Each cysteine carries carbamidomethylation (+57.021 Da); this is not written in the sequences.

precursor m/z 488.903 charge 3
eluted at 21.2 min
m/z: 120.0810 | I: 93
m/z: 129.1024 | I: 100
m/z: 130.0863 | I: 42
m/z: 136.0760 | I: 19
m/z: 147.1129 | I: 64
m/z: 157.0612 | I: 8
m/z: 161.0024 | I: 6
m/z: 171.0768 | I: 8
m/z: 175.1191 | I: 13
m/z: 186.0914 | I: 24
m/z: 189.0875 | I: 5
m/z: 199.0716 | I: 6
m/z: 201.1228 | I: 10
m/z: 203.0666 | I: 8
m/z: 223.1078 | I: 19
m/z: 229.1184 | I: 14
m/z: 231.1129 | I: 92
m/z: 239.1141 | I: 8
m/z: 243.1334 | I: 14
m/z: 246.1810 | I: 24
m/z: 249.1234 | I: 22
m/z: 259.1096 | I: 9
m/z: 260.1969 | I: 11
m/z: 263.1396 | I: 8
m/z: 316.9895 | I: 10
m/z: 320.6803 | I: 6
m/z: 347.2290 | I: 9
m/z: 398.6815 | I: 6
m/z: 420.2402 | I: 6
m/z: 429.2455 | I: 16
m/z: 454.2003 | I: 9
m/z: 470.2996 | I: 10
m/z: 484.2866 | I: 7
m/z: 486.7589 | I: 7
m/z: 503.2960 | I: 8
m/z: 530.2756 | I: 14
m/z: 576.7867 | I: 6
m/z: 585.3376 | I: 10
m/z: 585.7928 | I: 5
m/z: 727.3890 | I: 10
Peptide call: EFESN[Deamidated]GSKTHTVK, probability 99%
Modified residues: deamidation on N5
Elemental formula: C62H97N17O24
Calculated mass: 1463.6892 Da
Explained intensity: 59%
Protein's organism: Treponema denticola
Observed mass: 1463.687 Da
Matched peaks:
m/z: 120.0810 | I: 93 [immonium F]
m/z: 129.1024 | I: 100 [y1-H2O]
m/z: 130.0863 | I: 42 [y1-NH3]
m/z: 136.0760 | I: 19 [n/a]
m/z: 147.1129 | I: 64 [y1]
m/z: 157.0612 | I: 8 [n/a]
m/z: 161.0024 | I: 6 [n/a]
m/z: 171.0768 | I: 8 [n/a]
m/z: 175.1191 | I: 13 [n/a]
m/z: 186.0914 | I: 24 [n/a]
m/z: 189.0875 | I: 5 [n/a]
m/z: 199.0716 | I: 6 [n/a]
m/z: 201.1228 | I: 10 [internal-TV]
m/z: 203.0666 | I: 8 [internal-SN[Deamidated]]
m/z: 223.1078 | I: 19 [n/a]
m/z: 229.1184 | I: 14 [n/a]
m/z: 231.1129 | I: 92 [n/a]
m/z: 239.1141 | I: 8 [internal-TH]
m/z: 243.1334 | I: 14 [n/a]
m/z: 246.1810 | I: 24 [y2]
m/z: 249.1234 | I: 22 [a2]
m/z: 259.1096 | I: 9 [b2-H2O]
m/z: 260.1969 | I: 11 [n/a]
m/z: 263.1396 | I: 8 [n/a]
m/z: 316.9895 | I: 10 [n/a]
m/z: 320.6803 | I: 6 [n/a]
m/z: 347.2290 | I: 9 [y3]
m/z: 398.6815 | I: 6 [n/a]
m/z: 420.2402 | I: 6 [y8-H2O^2+]
m/z: 429.2455 | I: 16 [y8^2+]
m/z: 454.2003 | I: 9 [n/a]
m/z: 470.2996 | I: 10 [n/a]
m/z: 484.2866 | I: 7 [y4]
m/z: 486.7589 | I: 7 [y9^2+]
m/z: 503.2960 | I: 8 [n/a]
m/z: 530.2756 | I: 14 [y10^2+]
m/z: 576.7867 | I: 6 [n/a]
m/z: 585.3376 | I: 10 [y5]
m/z: 585.7928 | I: 5 [y11-H2O^2+]
m/z: 727.3890 | I: 10 [n/a]

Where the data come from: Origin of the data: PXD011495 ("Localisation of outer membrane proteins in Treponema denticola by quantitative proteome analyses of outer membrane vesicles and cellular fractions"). Sampled organism(s): Treponema denticola ATCC 35405. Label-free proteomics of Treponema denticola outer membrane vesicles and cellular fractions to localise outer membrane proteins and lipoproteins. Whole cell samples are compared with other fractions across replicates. Sample conditions: strain: ATCC 35405. The protease here was trypsin. The mass spectrometer was Q Exactive.